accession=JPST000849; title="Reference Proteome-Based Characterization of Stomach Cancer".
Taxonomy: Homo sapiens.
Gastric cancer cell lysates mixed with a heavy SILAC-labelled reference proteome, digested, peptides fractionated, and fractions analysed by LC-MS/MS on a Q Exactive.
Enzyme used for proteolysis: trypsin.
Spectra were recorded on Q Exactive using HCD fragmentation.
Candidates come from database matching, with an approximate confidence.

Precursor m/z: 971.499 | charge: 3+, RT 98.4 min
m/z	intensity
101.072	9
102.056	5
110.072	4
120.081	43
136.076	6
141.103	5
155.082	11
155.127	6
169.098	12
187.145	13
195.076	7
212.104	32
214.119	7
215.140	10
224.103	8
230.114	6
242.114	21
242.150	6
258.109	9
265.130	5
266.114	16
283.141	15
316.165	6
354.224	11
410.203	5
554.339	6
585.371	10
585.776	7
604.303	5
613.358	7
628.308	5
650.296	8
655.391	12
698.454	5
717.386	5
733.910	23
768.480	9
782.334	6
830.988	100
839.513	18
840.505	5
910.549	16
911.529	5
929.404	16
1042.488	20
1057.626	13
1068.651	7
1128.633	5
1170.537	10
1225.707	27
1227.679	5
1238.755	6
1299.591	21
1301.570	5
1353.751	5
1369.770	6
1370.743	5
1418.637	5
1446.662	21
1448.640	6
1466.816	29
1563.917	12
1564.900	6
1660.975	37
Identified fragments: immonium Q at 101.07, immonium E at 102.06, immonium H at 110.07, immonium F at 120.08, internal-PA-CO at 141.10, internal-PG at 155.08, y1 at 155.13, internal-PA at 169.10, a2 at 187.15, b2 at 215.14, internal-PGS-H2O at 224.10, internal-QE-CO at 230.11, internal-PGS at 242.11, internal-IQ at 242.15, internal-QE at 258.11, internal-PAF at 316.17, y3 at 354.22, internal-PGSPA at 410.20, y5 at 554.34, b10 2+ at 585.78, y12 2+ at 613.36, b11 2+ at 650.30, y6 at 655.39, y15 2+ at 733.91, y7 at 768.48, b7 at 782.33, y8 at 839.51, y9 at 910.55, b8 at 929.40, b9 at 1042.49, y10 at 1057.63, b10 at 1170.54, y12 at 1225.71, b11 at 1299.59, y14 at 1369.77, b12 at 1446.66, y15 at 1466.82
Best hit: TLEEGHDFIQEFPGSPAFAALTSIAQK[+8.0142] (0.90)
Modifications: a heavy SILAC label on K27
Calculated monoisotopic mass: 2911.4483 Da
Bond coverage: 17 of 26
Organism: Homo sapiens
Residues the ladder does not order: T1-L2, E3-D7, G14-S15, P16-A17, S23-I24, A25-Q26